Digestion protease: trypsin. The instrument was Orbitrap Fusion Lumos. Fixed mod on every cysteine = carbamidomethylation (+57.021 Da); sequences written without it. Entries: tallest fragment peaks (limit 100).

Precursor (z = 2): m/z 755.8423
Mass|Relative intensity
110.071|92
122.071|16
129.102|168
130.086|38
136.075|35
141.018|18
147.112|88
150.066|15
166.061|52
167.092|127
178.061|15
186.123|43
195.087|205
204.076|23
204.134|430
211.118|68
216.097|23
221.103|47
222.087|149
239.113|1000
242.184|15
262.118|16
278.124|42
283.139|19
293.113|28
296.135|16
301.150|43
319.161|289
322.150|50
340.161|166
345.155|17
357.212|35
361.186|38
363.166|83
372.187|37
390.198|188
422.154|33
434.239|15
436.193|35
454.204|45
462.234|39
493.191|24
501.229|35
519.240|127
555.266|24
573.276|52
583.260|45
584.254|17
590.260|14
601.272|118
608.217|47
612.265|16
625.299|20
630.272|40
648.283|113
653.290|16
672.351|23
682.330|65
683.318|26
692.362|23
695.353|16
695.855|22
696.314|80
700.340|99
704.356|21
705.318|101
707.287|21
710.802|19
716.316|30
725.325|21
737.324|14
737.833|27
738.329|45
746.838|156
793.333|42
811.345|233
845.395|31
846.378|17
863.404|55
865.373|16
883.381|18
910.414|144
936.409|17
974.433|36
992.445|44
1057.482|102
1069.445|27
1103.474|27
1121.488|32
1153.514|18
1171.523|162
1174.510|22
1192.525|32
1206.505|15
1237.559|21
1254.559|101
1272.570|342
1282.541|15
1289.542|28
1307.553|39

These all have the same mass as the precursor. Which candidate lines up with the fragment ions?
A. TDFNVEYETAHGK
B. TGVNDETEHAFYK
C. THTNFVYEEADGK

C, namely THTNFVYEEADGK.

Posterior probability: 0.99
Marked peaks: 110.07 (imm H), 129.10 (y1-18), 130.09 (y1-17), 136.08 (imm Y), 147.11 (y1), 186.12 (y2-18), 204.13 (y2), 211.12 (a2), 216.10 (TN internal), 221.10 (b2-18), 239.11 (b2), 262.12 (NF internal), 293.11 (YE internal), 301.15 (y3-18), 319.16 (y3), 322.15 (b3-18), 340.16 (b3), 345.16 (TNF-18 internal), 361.19 (NFV internal), 363.17 (TNF internal), 372.19 (y4-18), 390.20 (y4), 422.15 (YEE internal), 436.19 (b4-18), 454.20 (b4), 462.23 (TNFV internal), 493.19 (YEEA internal), 501.23 (y5-18), 519.24 (y5), 573.28 (a5), 583.26 (b5-18), 601.27 (b5), 630.27 (y6-18), 648.28 (y6), 682.33 (b6-18), 683.32 (b6-17), 696.31 (y12-18^2), 700.34 (b6), 705.32 (y12^2), 746.84 (prec-18^2), 793.33 (y7-18), 811.35 (y7), 845.40 (b7-18), 846.38 (b7-17), 863.40 (b7), 910.41 (y8), 974.43 (b8-18), 992.45 (b8), 1057.48 (y9), 1103.47 (b9-18), 1121.49 (b9), 1153.51 (y10-18), 1171.52 (y10), 1174.51 (b10-18), 1192.53 (b10), 1254.56 (y11-18), 1272.57 (y11), 1289.54 (b11-18), 1307.55 (b11)